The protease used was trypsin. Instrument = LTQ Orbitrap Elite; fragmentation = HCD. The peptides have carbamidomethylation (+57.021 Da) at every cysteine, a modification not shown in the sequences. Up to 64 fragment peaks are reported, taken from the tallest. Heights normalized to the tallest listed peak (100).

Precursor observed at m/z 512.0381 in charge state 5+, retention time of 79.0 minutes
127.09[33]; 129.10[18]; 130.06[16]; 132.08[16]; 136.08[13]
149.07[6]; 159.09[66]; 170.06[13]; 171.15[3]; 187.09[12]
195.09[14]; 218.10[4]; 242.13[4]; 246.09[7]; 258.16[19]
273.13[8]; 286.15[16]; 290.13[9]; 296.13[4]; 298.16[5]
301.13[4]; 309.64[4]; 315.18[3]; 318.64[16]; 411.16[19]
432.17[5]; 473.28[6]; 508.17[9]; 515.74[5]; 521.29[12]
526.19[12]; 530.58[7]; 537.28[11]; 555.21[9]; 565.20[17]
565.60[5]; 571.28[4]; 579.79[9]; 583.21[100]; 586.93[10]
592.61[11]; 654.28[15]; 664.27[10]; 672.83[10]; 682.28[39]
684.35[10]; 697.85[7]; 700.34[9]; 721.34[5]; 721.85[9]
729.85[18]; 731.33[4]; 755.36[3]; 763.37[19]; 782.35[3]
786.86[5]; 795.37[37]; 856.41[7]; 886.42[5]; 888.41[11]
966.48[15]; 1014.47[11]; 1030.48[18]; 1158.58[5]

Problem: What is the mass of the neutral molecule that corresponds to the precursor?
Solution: M = (m/z − 1.00728) × 5 = 2555.154 Da.

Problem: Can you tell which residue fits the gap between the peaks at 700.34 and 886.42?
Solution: Observed difference: 186.08. Matching residue: tryptophan (W). Residue mass: 186.08.

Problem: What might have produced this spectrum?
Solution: HGTDDGVVWMNWKGSWYSM[Oxidation]RK (prob. 98%)

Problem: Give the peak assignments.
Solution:
  129.10 y1-H2O+
  136.08 imm(Y)
  159.09 imm(W)
  195.09 b2+
  246.09 int. MN
  258.16 int. VW-CO
  273.13 int. NW-CO
  286.15 int. VW
  296.13 b3+
  301.13 int. NW
  315.18 int. WK
  411.16 b4+
  432.17 int. WMN
  473.28 y4-CH4SO+
  508.17 b5-H2O+
  515.74 y8++
  526.19 b5+
  530.58 y12+++
  537.28 y4+
  555.21 a6+
  565.20 b6-H2O+
  571.28 y9-NH3++
  579.79 y9++
  583.21 b6+
  592.61 y13+++
  654.28 a7+
  664.27 b7-H2O+
  672.83 y10++
  682.28 b7+
  697.85 y11-CH4SO++
  700.34 y5+
  721.34 y11-NH3++
  729.85 y11++
  763.37 y12-CH4SO++
  786.86 y12-NH3++
  795.37 y12++
  856.41 y13-CH4SO++
  886.42 y6+
  888.41 y13++
  966.48 y8-CH4SO+
  1030.48 y8+
  1158.58 y9+

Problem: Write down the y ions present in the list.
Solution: y4, y5, y6, y8, y9, y10, y11, y12 and y13.

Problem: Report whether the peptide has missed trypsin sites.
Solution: Missed cleavages: 2; C-terminal to K13 and R20.

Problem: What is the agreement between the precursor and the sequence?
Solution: The expected m/z is 512.0368, making the error +2.6 ppm.